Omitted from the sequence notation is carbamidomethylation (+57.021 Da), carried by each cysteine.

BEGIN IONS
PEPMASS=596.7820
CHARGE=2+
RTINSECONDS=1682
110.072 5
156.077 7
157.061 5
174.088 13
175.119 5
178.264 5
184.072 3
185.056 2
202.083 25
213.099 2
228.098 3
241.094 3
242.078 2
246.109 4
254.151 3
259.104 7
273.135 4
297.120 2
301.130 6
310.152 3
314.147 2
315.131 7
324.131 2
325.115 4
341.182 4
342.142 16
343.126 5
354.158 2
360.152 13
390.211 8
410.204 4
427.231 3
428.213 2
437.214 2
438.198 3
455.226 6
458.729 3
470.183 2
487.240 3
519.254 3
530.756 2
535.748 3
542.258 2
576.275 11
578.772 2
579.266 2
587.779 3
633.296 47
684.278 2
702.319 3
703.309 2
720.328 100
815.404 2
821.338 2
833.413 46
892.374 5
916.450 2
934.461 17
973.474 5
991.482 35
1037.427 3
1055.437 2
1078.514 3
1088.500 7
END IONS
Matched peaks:
175.12 y(1) +R
390.21 y(3) +SQ
519.25 y(4) +E
576.28 y(5) +G
633.30 y(6) +G
720.33 y(7) +S
833.41 y(8) +L
934.46 y(9) +T
991.48 y(10) +G
1078.51 y(11) +S
202.08 b(2) +NS
259.10 b(3) +G
360.15 b(4) +T
702.32 y(7)-H2O
703.31 y(7)-NH3
815.40 y(8)-H2O
916.45 y(9)-H2O
458.73 y(9)-H2O²⁺
973.47 y(10)-H2O
487.24 y(10)-H2O²⁺
530.76 y(11)-H2O²⁺
184.07 b(2)-H2O
185.06 b(2)-NH3
241.09 b(3)-H2O
242.08 b(3)-NH3
342.14 b(4)-H2O
343.13 b(4)-NH3
455.23 b(5)-H2O
542.26 b(6)-H2O
174.09 a(2)
587.78 prec-H2O²⁺
228.10 SGT-H2O internal
246.11 SGT internal
Peptide candidates:
1. NSGTLSGGESQR (confidence 0.99)
PTMs: none
Matched intensity: 79%
Backbone bonds with an ion: 10 of 11
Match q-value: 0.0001
Protein's organism: Rhizobium etli
Measured neutral mass: 1191.549 Da
Order not shown by the fragments: S10-Q11

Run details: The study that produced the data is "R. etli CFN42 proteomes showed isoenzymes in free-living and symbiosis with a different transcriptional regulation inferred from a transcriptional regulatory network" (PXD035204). The biological source of the sample is Rhizobium etli CFN 42. The sample: strain: CFN42; material: free-living cells; setting: free-living culture; time: 6 h growth; medium: minimal medium with ammonium chloride and succinate. The enzyme used for digestion was trypsin. Which instrument and fragmentation? LTQ and HCD.